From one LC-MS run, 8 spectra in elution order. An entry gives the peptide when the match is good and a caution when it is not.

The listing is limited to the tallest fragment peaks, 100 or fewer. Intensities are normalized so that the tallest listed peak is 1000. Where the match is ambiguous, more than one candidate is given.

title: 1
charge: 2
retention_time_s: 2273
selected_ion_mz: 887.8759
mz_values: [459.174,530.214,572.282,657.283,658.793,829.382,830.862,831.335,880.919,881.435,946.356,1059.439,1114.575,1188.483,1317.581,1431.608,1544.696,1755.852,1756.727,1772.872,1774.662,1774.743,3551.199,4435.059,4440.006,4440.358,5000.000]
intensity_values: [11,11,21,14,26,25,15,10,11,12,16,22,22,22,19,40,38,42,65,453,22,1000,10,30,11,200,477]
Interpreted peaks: 572.282 -> y4, 829.382 -> y6 +QE, 1059.439 -> y8 +DD, 530.214 -> y8++, 1188.483 -> y9 +E, 658.793 -> y10++ +K, 1431.608 -> y11 +D, 1544.696 -> y12 +I, 459.174 -> b4, 831.335 -> b7 +KED, 946.356 -> b8 +D, 1774.743 -> precursor
Possible peptides:
1. DDIDKEDDQESYFR (confidence 0.90)

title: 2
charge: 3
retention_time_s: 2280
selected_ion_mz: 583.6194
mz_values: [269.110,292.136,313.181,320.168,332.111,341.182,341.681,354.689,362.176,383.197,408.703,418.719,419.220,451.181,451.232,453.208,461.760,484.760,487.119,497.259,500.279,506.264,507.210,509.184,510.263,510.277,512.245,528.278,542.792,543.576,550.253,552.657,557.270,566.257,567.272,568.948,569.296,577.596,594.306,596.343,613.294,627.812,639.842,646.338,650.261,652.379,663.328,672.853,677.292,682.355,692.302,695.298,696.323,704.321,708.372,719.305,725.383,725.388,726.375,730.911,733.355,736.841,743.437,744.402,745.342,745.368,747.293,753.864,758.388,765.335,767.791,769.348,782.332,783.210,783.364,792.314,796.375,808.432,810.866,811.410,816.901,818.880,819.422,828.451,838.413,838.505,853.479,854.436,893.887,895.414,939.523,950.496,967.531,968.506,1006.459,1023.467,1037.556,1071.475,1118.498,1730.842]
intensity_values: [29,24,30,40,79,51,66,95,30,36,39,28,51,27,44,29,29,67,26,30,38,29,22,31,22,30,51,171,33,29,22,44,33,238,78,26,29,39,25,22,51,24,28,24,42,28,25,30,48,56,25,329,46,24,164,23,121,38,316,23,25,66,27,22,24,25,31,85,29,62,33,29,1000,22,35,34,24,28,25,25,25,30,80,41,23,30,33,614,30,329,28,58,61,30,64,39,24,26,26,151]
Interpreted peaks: 451.232 -> y3 +FER, 566.257 -> y4 +D, 695.298 -> y5 +E, 782.332 -> y6 +S, 895.414 -> y7 +L, 1023.467 -> y8 +Q, 512.245 -> y8++, 753.864 -> y12++, 528.278 -> b4, 726.375 -> b6 +PT, 854.436 -> b7 +Q, 967.531 -> b8 +L, 677.292 -> y5-H2O, 1006.459 -> y8-NH3, 745.342 -> y12-NH3++, 510.263 -> b4-H2O, 708.372 -> b6-H2O, 354.689 -> b6-H2O++, 418.719 -> b7-H2O++, 950.496 -> b8-NH3, 500.279 -> a4, 939.523 -> a8, 332.111 -> int(SED)
Possible peptides:
1. LEREPTQLSEDFER (confidence 0.99)

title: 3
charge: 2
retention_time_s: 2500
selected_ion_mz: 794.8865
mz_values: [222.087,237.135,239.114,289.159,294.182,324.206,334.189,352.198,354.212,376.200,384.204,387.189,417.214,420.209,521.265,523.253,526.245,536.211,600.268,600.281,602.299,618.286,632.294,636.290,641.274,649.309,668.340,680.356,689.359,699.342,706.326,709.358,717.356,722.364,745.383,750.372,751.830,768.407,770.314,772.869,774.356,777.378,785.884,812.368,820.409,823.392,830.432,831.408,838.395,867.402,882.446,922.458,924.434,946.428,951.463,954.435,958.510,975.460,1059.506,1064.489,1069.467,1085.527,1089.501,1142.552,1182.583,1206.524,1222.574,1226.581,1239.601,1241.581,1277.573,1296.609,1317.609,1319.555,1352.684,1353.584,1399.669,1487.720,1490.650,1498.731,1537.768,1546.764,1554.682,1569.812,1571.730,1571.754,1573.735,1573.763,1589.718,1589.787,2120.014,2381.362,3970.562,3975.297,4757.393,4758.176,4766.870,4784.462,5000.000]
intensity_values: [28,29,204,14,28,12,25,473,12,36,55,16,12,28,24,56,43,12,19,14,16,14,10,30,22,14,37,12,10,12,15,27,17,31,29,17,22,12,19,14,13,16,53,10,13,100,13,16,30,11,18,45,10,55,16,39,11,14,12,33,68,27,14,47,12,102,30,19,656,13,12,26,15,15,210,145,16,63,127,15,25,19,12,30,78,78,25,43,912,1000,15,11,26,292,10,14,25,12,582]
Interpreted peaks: 420.209 -> y4, 838.395 -> y8, 975.460 -> y9 +H, 1089.501 -> y10 +N, 1317.609 -> y12 +DL, 1487.720 -> y14 +GL, 387.189 -> b4, 1226.581 -> b12, 785.884 -> precursor-H2O++
Possible peptides:
1. TGLDLNHDGFVGSEK (confidence 0.90)

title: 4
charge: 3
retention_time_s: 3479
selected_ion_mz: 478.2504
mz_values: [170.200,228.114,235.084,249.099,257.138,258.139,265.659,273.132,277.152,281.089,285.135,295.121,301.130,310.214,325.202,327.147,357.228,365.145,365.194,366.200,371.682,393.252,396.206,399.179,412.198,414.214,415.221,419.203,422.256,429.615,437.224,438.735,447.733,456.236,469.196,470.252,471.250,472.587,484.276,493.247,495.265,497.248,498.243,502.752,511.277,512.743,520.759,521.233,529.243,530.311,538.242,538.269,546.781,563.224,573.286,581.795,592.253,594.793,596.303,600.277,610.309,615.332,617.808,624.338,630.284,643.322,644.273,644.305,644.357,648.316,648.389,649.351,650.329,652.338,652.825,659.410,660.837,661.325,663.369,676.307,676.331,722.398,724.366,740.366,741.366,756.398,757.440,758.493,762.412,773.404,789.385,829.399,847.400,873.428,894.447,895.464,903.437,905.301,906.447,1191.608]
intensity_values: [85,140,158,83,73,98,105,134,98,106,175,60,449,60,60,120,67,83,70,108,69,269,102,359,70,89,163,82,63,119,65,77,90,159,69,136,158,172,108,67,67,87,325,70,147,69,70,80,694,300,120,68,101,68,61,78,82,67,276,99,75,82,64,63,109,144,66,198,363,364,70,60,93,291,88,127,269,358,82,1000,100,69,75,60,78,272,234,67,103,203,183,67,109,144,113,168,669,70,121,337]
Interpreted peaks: 393.252 -> y3 +FVK, 530.311 -> y4 +H, 265.659 -> y4++, 644.357 -> y5 +N, 757.440 -> y6 +I, 301.130 -> b2 +HY, 414.214 -> b3 +I, 529.243 -> b4 +D, 676.307 -> b5 +F, 789.385 -> b6 +I, 903.437 -> b7 +N, 520.759 -> b8++ +H, 396.206 -> b3-H2O, 273.132 -> a2, 648.316 -> a5, 365.194 -> int(INH), 399.179 -> int(NHF)
Possible peptides:
1. HYIDFINHFVK (confidence 0.99)

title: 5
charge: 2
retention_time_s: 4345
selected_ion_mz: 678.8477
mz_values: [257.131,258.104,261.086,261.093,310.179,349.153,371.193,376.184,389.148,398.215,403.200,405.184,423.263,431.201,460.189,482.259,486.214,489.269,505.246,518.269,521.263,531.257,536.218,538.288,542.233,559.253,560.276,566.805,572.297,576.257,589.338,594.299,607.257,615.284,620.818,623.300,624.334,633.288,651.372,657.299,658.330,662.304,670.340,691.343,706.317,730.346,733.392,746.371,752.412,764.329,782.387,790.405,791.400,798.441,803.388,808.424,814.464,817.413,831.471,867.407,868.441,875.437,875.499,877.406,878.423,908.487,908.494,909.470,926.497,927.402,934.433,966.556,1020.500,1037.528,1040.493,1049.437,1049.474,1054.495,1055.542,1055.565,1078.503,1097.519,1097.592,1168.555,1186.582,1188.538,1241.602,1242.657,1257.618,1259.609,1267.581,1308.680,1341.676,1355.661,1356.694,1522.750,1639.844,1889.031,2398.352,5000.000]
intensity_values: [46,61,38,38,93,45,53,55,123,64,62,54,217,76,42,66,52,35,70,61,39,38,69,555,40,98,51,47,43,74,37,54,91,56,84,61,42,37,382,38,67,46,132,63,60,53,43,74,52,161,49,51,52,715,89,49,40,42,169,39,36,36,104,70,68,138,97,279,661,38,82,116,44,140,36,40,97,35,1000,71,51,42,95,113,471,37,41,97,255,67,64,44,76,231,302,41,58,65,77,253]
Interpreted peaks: 423.263 -> y3 +YLK, 752.412 -> y6 +LDT, 966.556 -> y8 +TI, 1097.592 -> y9 +M, 1257.618 -> y10 +C[+57.0215], 934.433 -> b8, 1097.519 -> b9 +Y, 670.340 -> precursor-NH3++, 1356.694 -> precursor
Possible peptides:
1. VC[+57.0215]MTILDTYLK (confidence 0.80)
2. VC[+57.0215]MTILTDYLK (confidence 0.10)
These differ by one swap of neighbours.

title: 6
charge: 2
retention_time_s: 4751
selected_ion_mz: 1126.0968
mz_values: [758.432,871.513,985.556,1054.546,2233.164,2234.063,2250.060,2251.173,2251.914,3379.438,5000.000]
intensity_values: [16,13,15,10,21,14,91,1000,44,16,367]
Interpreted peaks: 1054.546 -> y8, 758.432 -> b7, 871.513 -> b8 +L, 985.556 -> b9 +N, 2251.173 -> precursor
Possible peptides:
1. AVVHTHLLNPDWLVNYFGR (confidence 0.60)

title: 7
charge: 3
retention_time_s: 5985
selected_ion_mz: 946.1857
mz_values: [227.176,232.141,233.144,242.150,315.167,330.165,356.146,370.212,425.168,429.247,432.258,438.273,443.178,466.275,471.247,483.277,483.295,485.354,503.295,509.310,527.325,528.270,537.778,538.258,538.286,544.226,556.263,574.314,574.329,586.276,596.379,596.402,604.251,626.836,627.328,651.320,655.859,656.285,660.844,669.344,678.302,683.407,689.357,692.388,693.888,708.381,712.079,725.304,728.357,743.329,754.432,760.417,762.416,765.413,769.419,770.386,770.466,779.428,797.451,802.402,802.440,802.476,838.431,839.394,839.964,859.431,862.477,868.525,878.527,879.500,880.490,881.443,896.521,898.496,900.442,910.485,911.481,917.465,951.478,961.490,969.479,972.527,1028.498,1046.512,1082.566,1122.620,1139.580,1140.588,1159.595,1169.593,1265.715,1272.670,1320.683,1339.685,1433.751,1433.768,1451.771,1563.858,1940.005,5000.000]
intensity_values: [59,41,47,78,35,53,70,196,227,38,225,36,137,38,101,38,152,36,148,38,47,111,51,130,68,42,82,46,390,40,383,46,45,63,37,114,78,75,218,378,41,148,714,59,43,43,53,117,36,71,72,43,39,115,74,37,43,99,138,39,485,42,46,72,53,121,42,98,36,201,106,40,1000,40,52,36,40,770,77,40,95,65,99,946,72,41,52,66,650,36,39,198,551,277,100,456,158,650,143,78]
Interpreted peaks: 232.141 -> y2 +GR, 432.258 -> y4 +TV, 503.295 -> y5 +A, 574.329 -> y6 +A, 689.357 -> y7 +D, 802.440 -> y8 +I, 917.465 -> y9 +D, 1046.512 -> y10 +E, 1159.595 -> y11 +L, 1272.670 -> y12 +L, 242.150 -> b2 +LQ, 370.212 -> b3 +Q, 483.295 -> b4 +L, 596.379 -> b5 +L, 683.407 -> b6 +S, 797.451 -> b7 +N, 896.521 -> b8 +V, 1122.620 -> b10 +PE, 1451.771 -> b13 +ESI, 900.442 -> y9-NH3, 1028.498 -> y10-H2O, 466.275 -> b4-NH3, 779.428 -> b7-H2O, 879.500 -> b8-NH3, 1320.683 -> b12-H2O, 1433.768 -> b13-H2O, 868.525 -> a8, 227.176 -> int(LL), 315.167 -> int(LSN), 330.165 -> int(ESI), 356.146 -> int(PEE), 443.178 -> int(PEES), 471.247 -> int(LLED), 556.263 -> int(PEESI), 669.344 -> int(PEESII)
Possible peptides:
1. LQQLLSNVPEESIILLEDIDAATVGR (confidence 0.99)

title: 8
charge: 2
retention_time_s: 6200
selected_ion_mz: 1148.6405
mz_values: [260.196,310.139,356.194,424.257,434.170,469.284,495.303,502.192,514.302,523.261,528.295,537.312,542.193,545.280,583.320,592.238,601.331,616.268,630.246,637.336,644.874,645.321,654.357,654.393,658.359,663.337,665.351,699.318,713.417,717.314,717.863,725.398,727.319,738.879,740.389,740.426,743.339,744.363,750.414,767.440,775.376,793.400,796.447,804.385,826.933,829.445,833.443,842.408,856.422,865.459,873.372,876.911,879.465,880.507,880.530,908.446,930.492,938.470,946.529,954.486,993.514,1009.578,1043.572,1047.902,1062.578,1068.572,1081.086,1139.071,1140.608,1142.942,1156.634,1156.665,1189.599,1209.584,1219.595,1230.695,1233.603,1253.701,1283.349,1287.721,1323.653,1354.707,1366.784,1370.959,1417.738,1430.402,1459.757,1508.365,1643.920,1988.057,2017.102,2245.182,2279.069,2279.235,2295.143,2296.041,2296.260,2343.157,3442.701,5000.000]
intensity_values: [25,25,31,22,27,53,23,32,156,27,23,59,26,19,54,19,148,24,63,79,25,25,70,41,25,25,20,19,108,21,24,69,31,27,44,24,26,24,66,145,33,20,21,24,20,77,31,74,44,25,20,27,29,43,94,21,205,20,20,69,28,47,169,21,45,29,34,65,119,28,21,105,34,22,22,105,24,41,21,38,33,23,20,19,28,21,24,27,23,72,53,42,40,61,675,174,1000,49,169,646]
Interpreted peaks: 514.302 -> y4, 601.331 -> y5 +S, 829.445 -> y7 +DI, 930.492 -> y8 +T, 1043.572 -> y9 +L, 1156.665 -> y10 +L, 1287.721 -> y11 +M, 356.194 -> b4, 469.284 -> b5 +L, 583.320 -> b6 +N, 654.357 -> b7 +A, 767.440 -> b8 +L, 880.530 -> b9 +I, 1009.578 -> b10 +E, 1140.608 -> b11 +M, 1253.701 -> b12 +L, 1366.784 -> b13 +L, 637.336 -> b7-NH3, 750.414 -> b8-NH3, 2296.260 -> precursor
Possible peptides:
1. AVGQLNALIEMLLTDISPLER (confidence 0.99)

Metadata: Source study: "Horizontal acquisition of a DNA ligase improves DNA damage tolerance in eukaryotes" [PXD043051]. Sample source (organism): Adineta vaga. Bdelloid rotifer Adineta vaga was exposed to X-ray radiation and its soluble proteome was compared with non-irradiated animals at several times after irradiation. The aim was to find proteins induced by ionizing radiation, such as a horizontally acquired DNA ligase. Soluble protein extraction by Dounce lysis, dialysis, FASP tryptic digestion, nanoUHPLC (C18 25 cm) on timsTOF Pro (Bruker) nanoLC-MS/MS. Sample details: material: whole animal soluble protein extract. The protease here was trypsin. Spectra were acquired on timsTOF Pro.